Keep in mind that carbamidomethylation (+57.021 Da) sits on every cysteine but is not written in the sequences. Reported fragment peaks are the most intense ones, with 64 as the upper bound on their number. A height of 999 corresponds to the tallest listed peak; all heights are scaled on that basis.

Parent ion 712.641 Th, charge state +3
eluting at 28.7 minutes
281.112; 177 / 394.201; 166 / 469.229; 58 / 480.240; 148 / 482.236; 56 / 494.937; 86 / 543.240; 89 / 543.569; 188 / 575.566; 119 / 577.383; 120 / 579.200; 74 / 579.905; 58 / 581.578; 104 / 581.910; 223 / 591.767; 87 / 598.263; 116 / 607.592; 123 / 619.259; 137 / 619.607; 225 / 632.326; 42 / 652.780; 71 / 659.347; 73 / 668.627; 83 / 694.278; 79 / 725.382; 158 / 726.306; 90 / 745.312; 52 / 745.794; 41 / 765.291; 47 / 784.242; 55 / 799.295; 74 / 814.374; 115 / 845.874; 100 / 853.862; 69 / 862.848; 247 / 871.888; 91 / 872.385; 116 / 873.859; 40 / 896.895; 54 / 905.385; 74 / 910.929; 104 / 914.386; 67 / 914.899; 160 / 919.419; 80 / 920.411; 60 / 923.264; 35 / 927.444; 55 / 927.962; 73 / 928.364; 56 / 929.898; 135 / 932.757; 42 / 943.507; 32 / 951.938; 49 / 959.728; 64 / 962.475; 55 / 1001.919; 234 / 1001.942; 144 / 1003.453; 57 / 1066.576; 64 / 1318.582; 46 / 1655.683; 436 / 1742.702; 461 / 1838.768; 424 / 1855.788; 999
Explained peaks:
281.112: y2 +FD
394.201: y3 +L
480.240: b8^2
652.780: b11^2 +DDD
726.306: b12^2 +M[Oxidation]
1655.683: b14 +GF
1742.702: b15 +S
1855.788: b16 +L
1001.942: b17^2 +F
469.229: b4-17
725.382: b6-18
745.794: b13-18^2
862.848: b15-18^2
1838.768: b16-17
Hits: {"KVEEKEESDDDM[Oxidation]GFSLFD": "90%"}
Modifications: oxidation on M12
Molecular formula: C90H134N20O38S
Calculated monoisotopic mass: 2134.8889 Da
Intensity explained: 45%
Bonds covered: 7 of 17
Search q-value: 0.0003
Measured neutral mass: 2134.901 Da
Order taken from the database: K1-S8, G13-F14

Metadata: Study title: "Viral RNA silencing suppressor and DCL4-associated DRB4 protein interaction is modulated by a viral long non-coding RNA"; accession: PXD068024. Species: Nicotiana benthamiana. The study searches for host protein partners of the beet necrotic yellow vein virus silencing suppressor p14 in Nicotiana benthamiana leaves. Partners were captured by anti-Flag immunoprecipitation of transiently expressed Flag-p14 (against untagged p14) and by TurboID proximity labelling of TurboID-EYFP-p14 (against TurboID-EYFP), three biological replicates per construct, followed by LC-MS/MS. Recorded for this sample: material: leaf; treatment: TurboID-EYFP-p14 (bait); extract: streptavidin enrichment of biotinylated proteins; dose: 200 µM biotin; time: 40 h post-infiltration plus 6 h biotin; method: timsTOF Pro 2, DDA. The peptides result from digestion with trypsin.